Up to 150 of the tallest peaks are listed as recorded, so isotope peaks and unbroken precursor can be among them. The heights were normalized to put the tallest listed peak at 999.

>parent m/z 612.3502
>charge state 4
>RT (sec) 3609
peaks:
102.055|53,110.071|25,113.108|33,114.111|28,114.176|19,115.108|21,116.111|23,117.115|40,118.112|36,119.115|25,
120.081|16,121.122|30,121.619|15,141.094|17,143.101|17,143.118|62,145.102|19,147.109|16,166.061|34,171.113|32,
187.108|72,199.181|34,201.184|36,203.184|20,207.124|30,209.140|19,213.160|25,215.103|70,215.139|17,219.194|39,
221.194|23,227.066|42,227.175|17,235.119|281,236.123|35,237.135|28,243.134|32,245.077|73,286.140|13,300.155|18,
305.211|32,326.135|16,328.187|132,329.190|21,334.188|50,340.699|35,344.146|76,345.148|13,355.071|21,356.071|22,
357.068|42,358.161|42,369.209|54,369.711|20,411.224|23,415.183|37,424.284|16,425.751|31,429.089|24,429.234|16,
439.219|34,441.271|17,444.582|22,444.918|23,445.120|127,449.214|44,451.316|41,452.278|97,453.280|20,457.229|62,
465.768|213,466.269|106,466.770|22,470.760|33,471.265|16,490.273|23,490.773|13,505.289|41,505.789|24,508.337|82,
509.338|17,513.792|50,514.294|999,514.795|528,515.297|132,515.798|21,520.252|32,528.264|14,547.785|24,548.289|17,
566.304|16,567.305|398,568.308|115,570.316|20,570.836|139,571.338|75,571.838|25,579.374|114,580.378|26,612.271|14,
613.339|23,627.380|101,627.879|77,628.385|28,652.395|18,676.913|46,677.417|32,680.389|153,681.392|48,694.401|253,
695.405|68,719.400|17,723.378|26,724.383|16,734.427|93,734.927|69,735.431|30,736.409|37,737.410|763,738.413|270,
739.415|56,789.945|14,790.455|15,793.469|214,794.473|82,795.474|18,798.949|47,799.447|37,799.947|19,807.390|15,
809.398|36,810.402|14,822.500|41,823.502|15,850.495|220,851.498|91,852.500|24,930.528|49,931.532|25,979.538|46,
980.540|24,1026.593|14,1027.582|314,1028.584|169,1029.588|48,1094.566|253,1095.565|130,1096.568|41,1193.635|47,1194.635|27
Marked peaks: 451.316 = y1; 508.337 = y2; 579.374 = y3; 694.401 = y4; 793.469 = y5; 930.528 = y6; 465.768 = y6++; 1027.582 = y7; 514.294 = y7++; 570.836 = y8++; 627.380 = y9++; 676.913 = y10++; 734.427 = y11++; 798.949 = y12++; 452.278 = b1; 567.305 = b2; 680.389 = b3; 737.410 = b4; 850.495 = b5; 979.538 = b6; 1094.566 = b7; 1193.635 = b8; 505.289 = y7-H2O++; 789.945 = y12-H2O++; 719.400 = b4-H2O; 424.284 = a1; 652.395 = a3; 822.500 = a5; 143.118 = internal LG-CO; 171.113 = internal LG; 187.108 = internal DV-CO; 199.181 = internal LI-CO; 207.124 = internal PH-CO; 209.140 = internal HV-CO; 213.160 = internal VL; 215.103 = internal DV; 215.139 = internal LE-CO; 227.066 = internal ED-H2O; 227.175 = internal LI; 235.119 = internal PH; 237.135 = internal HV; 243.134 = internal LE; 245.077 = internal ED; 286.140 = internal DLG; 300.155 = internal GLE; 326.135 = internal EDV-H2O; 328.187 = internal DVL; 334.188 = internal PHV; 344.146 = internal EDV; 358.161 = internal LED; 415.183 = internal GLED; 441.271 = internal DVLI; 449.214 = internal PHVD; 457.229 = internal LEDV; 520.252 = internal PHVDA; 102.055 = imm. E; 110.071 = imm. H; 305.211 = intact tag; 113.108 = reporter; 114.111 = reporter; 115.108 = reporter; 116.111 = reporter; 117.115 = reporter; 118.112 = reporter; 119.115 = reporter; 121.122 = reporter; 236.123 = internal PH iso1; 329.190 = internal DVL iso1; 345.148 = internal EDV iso1; 453.280 = b1 iso1; 466.269 = y6++ iso1; 466.770 = y6++ iso2; 505.789 = y7-H2O++ iso1; 509.338 = y2 iso1; 514.795 = y7++ iso1; 515.297 = y7++ iso2; 515.798 = y7++ iso3; 568.308 = b2 iso1; 571.338 = y8++ iso1; 571.838 = y8++ iso2; 580.378 = y3 iso1; 627.879 = y9++ iso1; 628.385 = y9++ iso2; 677.417 = y10++ iso1; 681.392 = b3 iso1; 695.405 = y4 iso1; 734.927 = y11++ iso1; 735.431 = y11++ iso2; 738.413 = b4 iso1; 739.415 = b4 iso2; 790.455 = y12-H2O++ iso1; 794.473 = y5 iso1; 795.474 = y5 iso2; 799.447 = y12++ iso1; 799.947 = y12++ iso2; 823.502 = a5 iso1; 851.498 = b5 iso1; 852.500 = b5 iso2; 931.532 = y6 iso1; 980.540 = b6 iso1; 1028.584 = y7 iso1; 1029.588 = y7 iso2; 1095.565 = b7 iso1; 1096.568 = b7 iso2; 1194.635 = b8 iso1
Plausible peptides:
1. [iTRAQ8plex]-FDLGLEDVLIPHVDAGK[iTRAQ8plex] - confident
Modified residues: an iTRAQ 8-plex tag on the N-terminus and an iTRAQ 8-plex tag on K17; Theoretical neutral mass: 2445.3729 Da; Share of listed intensity explained: 89%; Cleavages seen: 16 of 16

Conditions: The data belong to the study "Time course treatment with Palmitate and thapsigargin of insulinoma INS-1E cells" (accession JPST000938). Sample origin: Rattus rattus. Experimental condition: material: INS-1E insulinoma cells; strain: INS-1E. Proteolysis was carried out with trypsin. Fragmentation: HCD; instrument: LTQ Orbitrap Velos.